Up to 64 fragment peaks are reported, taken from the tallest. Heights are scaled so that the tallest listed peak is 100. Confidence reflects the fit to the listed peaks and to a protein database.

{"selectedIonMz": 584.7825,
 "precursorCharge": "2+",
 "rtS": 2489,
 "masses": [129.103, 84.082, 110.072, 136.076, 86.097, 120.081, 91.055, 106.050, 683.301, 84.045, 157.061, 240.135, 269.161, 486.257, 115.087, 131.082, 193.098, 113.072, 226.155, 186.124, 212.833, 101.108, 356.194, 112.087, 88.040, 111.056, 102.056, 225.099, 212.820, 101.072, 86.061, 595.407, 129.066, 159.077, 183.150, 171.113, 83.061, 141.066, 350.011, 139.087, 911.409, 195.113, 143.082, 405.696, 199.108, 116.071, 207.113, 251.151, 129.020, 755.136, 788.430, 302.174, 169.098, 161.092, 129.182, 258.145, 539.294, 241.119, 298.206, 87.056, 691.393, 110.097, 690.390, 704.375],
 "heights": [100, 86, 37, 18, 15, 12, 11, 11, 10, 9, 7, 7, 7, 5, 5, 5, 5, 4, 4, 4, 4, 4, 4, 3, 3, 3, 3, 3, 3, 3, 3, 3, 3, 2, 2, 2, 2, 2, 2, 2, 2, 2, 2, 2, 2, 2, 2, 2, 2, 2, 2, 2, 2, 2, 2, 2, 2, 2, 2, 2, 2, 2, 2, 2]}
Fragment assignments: {"immonium E-18": 84.045, "immonium K-17": 84.082, "immonium L/I": 86.097, "immonium D": 88.040, "a1": 101.108, "immonium E": 102.056, "immonium H": 110.072, "b2-18": 240.135, "b2-17": 241.119, "y2-18": 251.151, "b2": 258.145, "y2": 269.161, "y3": 356.194, "b4": 486.257, "y6": 683.301, "y8": 911.409}
Hits:
1. KELDPDDSHL, good, 90%
Modified residues: none
Formula: C49H77N13O20
Theoretical neutral mass: 1167.5408 Da
Backbone bonds with an ion: 4 of 9
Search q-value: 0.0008
Protein match: Bromodomain-containing protein 9 (BRD9, Q9H8M2)
Measured neutral mass: 1167.550 Da

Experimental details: The biological source of the sample is Homo sapiens. Sample conditions: strain: HAP1; material: cultured cells; extract: HLA class I immunopeptides (W6/32 immunoprecipitation). Take into account that no protease digestion was applied to these peptides. Spectra from Q Exactive HF, fragmentation method HCD.